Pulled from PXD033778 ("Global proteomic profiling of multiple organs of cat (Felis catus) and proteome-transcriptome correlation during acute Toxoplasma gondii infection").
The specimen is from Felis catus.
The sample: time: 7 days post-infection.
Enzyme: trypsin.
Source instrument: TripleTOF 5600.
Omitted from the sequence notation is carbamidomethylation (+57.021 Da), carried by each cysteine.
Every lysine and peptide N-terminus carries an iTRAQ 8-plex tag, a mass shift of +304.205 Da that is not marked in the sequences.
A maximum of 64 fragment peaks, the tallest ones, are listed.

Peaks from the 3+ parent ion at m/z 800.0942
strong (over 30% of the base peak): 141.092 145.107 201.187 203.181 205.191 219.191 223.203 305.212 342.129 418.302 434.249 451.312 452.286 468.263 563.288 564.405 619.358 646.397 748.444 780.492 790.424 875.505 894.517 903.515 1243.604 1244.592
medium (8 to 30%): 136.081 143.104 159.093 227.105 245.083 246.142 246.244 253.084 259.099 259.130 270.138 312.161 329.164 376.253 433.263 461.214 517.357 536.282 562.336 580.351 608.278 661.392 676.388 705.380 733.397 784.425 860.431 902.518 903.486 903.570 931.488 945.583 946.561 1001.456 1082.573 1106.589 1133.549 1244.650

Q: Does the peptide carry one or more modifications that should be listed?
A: None to report.

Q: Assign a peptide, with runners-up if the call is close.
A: {"EELGGLPEDFLNSLEK": "near certain, 99%"}

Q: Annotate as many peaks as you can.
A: 305.212 -> tag ion, 342.129 -> PED internal, 434.249 -> b1+, 451.312 -> y1+, 563.288 -> b2+, 580.351 -> y2+, 676.388 -> b3+, 733.397 -> b4+, 780.492 -> y4+, 790.424 -> b5+, 894.517 -> y5+, 903.515 -> b6+, 1244.650 -> b9+

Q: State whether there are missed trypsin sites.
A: No missed sites.